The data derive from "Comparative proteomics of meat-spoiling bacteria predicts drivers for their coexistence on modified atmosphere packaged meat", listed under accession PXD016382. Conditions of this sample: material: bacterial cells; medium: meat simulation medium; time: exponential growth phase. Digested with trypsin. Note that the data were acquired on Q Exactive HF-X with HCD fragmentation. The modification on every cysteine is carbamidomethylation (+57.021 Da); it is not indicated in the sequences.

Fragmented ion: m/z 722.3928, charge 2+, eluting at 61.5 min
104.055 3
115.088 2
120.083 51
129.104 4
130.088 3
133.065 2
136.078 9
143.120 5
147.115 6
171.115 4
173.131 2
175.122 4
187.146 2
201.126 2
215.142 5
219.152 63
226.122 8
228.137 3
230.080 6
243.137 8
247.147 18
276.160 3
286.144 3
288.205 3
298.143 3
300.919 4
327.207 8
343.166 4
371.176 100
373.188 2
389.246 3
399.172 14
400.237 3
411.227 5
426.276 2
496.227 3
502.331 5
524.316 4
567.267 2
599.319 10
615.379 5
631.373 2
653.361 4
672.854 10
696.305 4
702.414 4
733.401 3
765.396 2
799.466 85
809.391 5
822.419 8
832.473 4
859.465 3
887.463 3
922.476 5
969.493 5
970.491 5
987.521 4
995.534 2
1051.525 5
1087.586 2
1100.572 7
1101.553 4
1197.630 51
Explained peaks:
* 147.115 = y1
* 276.160 = y2
* 389.246 = y3
* 502.331 = y4
* 631.373 = y5
* 702.414 = y6
* 799.466 = y7
* 400.237 = y7++
* 1100.572 = y10
* 1197.630 = y11
* 599.319 = y11++
* 672.854 = y12++
* 247.147 = b2
* 129.104 = y1-H2O
* 130.088 = y1-NH3
* 219.152 = a2
* 215.142 = internal EL-CO
* 243.137 = internal EL
* 298.143 = internal PAE
* 399.172 = internal FPN(-nh3)G
* 411.227 = internal PAEL
* 496.227 = internal PN(-nh3)GFP
* 524.316 = internal PAELL
* 567.267 = internal PN(-nh3)GFPA
* 653.361 = internal PAELLE
* 120.083 = imm F
Interpretation: VFPN(-nh3)GFPAELLEK
Posterior probability: 0.70
Runners-up: other - 0.30
Precursor neutral mass: 1442.771 Da